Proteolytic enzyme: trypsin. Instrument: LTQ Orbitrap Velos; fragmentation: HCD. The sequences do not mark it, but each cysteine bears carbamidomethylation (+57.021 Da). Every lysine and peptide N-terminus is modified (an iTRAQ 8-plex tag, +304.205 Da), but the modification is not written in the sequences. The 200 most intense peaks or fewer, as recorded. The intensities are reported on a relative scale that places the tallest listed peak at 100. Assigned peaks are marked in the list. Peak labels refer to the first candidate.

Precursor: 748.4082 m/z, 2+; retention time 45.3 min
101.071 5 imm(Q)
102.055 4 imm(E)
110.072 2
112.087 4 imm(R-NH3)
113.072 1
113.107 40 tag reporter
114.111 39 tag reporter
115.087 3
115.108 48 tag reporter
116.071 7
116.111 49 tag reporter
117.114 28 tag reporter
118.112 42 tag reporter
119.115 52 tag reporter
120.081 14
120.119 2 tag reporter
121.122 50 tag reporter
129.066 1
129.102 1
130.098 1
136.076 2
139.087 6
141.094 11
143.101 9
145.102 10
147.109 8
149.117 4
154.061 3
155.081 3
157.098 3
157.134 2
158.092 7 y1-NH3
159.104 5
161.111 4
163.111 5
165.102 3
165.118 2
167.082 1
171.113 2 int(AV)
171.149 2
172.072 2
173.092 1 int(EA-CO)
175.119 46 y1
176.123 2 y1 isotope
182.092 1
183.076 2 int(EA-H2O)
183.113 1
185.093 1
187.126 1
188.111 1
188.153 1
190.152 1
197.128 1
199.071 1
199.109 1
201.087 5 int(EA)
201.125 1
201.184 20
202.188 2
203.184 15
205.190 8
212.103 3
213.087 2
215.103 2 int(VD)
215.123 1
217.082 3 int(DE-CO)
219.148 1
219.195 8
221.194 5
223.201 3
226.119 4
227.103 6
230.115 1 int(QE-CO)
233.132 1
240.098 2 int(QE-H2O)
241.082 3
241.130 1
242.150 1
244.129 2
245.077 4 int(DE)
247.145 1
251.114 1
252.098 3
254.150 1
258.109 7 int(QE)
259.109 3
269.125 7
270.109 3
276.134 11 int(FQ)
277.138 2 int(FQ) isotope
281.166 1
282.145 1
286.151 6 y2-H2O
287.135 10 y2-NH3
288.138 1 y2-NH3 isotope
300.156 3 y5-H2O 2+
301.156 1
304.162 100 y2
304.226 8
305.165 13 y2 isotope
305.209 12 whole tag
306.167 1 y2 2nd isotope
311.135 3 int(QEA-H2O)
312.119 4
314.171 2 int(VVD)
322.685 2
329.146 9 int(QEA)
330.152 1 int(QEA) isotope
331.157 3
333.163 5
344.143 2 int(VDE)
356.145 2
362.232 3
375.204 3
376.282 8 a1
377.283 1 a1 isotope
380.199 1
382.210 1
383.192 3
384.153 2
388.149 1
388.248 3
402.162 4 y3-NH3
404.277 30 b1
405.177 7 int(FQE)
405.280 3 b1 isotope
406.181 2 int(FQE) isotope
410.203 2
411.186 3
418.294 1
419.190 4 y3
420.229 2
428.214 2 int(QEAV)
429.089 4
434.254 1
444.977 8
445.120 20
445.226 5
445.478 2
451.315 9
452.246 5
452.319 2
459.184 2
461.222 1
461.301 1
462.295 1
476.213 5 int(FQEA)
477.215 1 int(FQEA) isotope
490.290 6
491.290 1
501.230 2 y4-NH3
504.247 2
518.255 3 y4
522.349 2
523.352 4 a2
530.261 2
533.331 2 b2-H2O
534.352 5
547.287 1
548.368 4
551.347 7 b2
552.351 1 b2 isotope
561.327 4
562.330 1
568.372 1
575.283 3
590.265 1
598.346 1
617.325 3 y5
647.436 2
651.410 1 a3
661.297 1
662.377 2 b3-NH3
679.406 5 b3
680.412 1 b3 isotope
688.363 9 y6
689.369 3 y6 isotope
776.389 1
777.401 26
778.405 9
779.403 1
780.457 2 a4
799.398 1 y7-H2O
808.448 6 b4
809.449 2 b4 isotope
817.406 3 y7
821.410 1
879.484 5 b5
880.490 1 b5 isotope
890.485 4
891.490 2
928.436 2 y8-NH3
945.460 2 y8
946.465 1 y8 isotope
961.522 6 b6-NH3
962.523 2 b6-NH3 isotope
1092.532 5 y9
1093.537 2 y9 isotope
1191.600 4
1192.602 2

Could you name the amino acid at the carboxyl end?
R (arginine).

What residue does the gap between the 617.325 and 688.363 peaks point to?
The match is alanine (A): gap 71.038, residue mass 71.037.

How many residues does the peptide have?
10 residues.

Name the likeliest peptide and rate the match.
* VFQEAVVDER, 99%

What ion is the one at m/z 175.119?
Identity of m/z 175.119: y1 - the last residue (R), charge 1+.

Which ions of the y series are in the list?
y1, y2, y3, y4, y5, y6, y7, y8 and y9.

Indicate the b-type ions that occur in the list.
b1, b2, b3, b4 and b5.

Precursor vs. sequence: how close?
Referenced to the computed m/z of 748.4065, the error is +2.2 ppm.